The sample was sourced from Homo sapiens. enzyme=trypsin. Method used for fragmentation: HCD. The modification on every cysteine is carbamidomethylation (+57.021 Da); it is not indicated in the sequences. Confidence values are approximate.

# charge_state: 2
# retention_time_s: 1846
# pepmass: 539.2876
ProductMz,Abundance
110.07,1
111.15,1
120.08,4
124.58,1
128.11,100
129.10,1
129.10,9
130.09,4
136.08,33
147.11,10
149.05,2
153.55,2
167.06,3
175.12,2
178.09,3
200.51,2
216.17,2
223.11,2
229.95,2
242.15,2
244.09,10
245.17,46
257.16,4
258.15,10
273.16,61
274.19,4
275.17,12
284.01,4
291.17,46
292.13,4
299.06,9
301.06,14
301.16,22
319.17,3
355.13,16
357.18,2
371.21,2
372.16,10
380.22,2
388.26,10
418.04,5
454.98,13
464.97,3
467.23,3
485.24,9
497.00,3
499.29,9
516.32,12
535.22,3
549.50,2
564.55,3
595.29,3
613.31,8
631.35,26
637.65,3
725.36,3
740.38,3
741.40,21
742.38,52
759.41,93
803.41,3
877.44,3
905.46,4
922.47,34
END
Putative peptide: [+42.0106]-LYQDQLQK (near certain, 99%)
PTMs: acetylation on the N-terminus; Chemical formula: C48H76N12O16; Error: +9.7 ppm; Intensity explained: 70%; Cleavages seen: 7 of 7; Precursor neutral mass: 1076.561 Da
Assigned peaks:
ion	m/z
y1	147.11
y2	275.17
y3	388.26
y4	516.32
y5	631.35
y6	759.41
y7	922.47
b2	319.17
b6	803.41
y1-H2O	129.10
y1-NH3	130.09
y2-H2O	257.16
y2-NH3	258.15
y4-NH3	499.29
y6-H2O	741.40
y6-NH3	742.38
y6-H2O(2+)	371.21
b2-H2O	301.16
a1	128.11
a2	291.17
internal-QL	242.15
internal-QD	244.09
internal-YQ	292.13
internal-DQL	357.18
internal-QDQ	372.16
internal-QDQL	485.24
internal-YQDQ	535.22
imm(Y)	136.08